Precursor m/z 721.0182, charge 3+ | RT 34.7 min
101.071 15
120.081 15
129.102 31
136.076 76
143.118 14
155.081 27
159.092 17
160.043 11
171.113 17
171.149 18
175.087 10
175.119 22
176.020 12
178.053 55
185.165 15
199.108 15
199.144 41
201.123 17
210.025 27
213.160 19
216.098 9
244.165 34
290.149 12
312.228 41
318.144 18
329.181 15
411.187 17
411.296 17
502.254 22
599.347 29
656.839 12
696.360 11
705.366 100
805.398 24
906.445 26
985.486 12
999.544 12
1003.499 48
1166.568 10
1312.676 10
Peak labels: 175.12: y1+ +R, 805.40: y8+, 906.45: y9+ +T, 1003.50: y10+ +P, 502.25: y10++, 1166.57: y11+ +Y, 985.49: y10-H2O+, 318.14: internal YPG, 136.08: imm(Y)
Call: VSNTYIYPGYPTGSGC[+57.0215]AVVR - 0.90
PTMs: carbamidomethylation on C16
Elemental formula: C96H145N25O30S
Monoisotopic mass: 2160.0310 Da
Backbone bonds with an ion: 5 of 19
Residues whose order the peaks leave open: V1-G9, G13-V19

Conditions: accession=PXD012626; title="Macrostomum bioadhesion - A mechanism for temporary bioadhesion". Derived from Macrostomum lignano. Experimental condition: strain: DV1; material: adhesive footprints. The digesting enzyme was trypsin. Which instrument and fragmentation? Q Exactive and HCD.